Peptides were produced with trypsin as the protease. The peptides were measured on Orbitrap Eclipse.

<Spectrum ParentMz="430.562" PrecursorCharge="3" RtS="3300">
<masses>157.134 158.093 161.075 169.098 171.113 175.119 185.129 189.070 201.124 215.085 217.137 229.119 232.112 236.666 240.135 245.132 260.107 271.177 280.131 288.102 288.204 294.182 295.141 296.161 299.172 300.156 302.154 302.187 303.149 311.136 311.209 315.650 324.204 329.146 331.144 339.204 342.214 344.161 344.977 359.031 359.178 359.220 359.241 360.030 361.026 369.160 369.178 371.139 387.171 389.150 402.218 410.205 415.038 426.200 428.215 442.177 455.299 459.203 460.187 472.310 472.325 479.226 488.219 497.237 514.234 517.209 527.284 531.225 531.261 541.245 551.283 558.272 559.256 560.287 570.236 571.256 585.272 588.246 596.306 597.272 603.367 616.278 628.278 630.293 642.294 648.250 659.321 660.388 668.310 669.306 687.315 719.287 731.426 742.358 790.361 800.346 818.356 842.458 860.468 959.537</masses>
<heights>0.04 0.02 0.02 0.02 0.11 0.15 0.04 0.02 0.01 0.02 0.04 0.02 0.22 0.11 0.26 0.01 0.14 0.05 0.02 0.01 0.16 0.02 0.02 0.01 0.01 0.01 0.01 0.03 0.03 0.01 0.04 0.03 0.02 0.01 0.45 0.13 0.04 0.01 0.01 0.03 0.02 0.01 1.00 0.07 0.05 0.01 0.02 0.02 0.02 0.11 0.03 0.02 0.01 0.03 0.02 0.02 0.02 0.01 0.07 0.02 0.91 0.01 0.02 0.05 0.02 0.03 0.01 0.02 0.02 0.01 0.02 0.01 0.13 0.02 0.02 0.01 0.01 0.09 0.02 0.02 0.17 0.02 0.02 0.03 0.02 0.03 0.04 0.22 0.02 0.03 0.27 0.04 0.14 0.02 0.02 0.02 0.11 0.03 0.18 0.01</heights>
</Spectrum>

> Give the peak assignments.
y1 +R: 175.119
y2 +L: 288.204
y3 +A: 359.241
y4 +I: 472.325
y4++: 236.666
y5 +M: 603.367
y5++: 302.187
y6 +G: 660.388
y7 +A: 731.426
y8 +E: 860.468
y9 +V: 959.537
y10++ +C[Carbamidomethyl]: 560.287
b2 +AV: 171.113
b3 +C[Carbamidomethyl]: 331.144
b5 +VE: 559.256
b6 +A: 630.293
b7 +G: 687.315
b8 +M: 818.356
y1-NH3: 158.093
y2-NH3: 271.177
y3-NH3: 342.214
y4-NH3: 455.299
y8-H2O: 842.458
y10-H2O++: 551.283
b5-H2O: 541.245
b7-H2O: 669.306
b8-H2O: 800.346
a3: 303.149
a5: 531.261
a7: 659.321
a8: 790.361
internal-IA-CO: 157.134
internal-GM-CO: 161.075
internal-IA: 185.129
internal-GM: 189.070
internal-VE-CO: 201.124
internal-MI-CO: 217.137
internal-VE: 229.119
internal-VC[Carbamidomethyl]-CO: 232.112
internal-MI: 245.132
internal-VC[Carbamidomethyl]: 260.107
internal-VEA: 300.156
internal-GMI: 302.154
internal-VC[Carbamidomethyl]V: 359.178
internal-C[Carbamidomethyl]VE-H2O: 371.139
internal-C[Carbamidomethyl]VE: 389.150
internal-C[Carbamidomethyl]VEA: 460.187
internal-VC[Carbamidomethyl]VE: 488.219

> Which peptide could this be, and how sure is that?
1. AVC[Carbamidomethyl]VEAGMIALR	firm, 99%

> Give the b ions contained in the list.
b2, b3, b5, b6, b7 and b8.

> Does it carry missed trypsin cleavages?
The peptide contains none.

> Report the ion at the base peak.
m/z 359.241, ion y3, the last 3 residues (ALR), charge 1+.

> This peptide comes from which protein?
26S proteasome regulatory subunit 6A (PSMC3, P17980), residues 398 to 409.